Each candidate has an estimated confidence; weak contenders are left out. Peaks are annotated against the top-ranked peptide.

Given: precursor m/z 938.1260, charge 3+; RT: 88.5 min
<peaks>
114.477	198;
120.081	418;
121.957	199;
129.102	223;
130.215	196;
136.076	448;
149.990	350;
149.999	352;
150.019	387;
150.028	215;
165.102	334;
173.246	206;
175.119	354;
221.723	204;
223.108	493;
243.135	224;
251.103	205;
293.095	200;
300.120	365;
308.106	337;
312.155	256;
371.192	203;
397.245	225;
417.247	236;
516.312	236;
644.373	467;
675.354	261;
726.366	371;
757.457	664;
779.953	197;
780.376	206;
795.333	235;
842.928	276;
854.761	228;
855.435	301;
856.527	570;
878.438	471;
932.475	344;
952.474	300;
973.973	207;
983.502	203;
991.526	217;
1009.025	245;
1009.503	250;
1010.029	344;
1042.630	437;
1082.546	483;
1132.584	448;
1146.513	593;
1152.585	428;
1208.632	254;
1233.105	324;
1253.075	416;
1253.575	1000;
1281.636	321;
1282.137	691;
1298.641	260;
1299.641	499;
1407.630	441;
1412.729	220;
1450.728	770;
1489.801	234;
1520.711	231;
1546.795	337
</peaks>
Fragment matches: immonium F = 120.081 | immonium Y = 136.076 | y1 = 175.119 | a2 = 223.108 | b2 = 251.103 | int(PSD) = 300.120 | y3 = 417.247 | y4 = 516.312 | y5 = 644.373 | y6 = 757.457 | y23³⁺ = 854.761 | y7 = 856.527 | y17²⁺ = 952.474 | y18²⁺ = 1009.025 | y9 = 1042.630 | y19²⁺ = 1082.546 | y22²⁺ = 1233.105 | y23²⁺ = 1281.636 | y23²⁺ M+1 = 1282.137 | y14 = 1546.795
Proposed sequence: YSPSDVFIGYHSDAC[+57.0215]ASVVLQVIER
Match confidence: 99%
Modifications: carbamidomethylation on C15
Calculated monoisotopic mass: 2811.3538 Da
Share of listed intensity explained: 36%
Bond coverage: 13 of 24
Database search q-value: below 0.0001
From protein: E3 ubiquitin-protein ligase RNF213 (RNF213, Q63HN8)
Taxon: Homo sapiens
Precursor neutral mass: 2811.356 Da
Residues the ladder does not order: Y1-S2, S4-V6, G9-H11, S12-A16, S17-V18, I23-E24

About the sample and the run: The sample comes from Homo sapiens. Recorded for this sample: strain: U2OS; material: cells; genotype: overexpression of TMEM55B-GFP; extract: GFP immunoprecipitation, gel bands. Peptides were generated by digestion with trypsin. Acquisition: HCD on Orbitrap Fusion Lumos.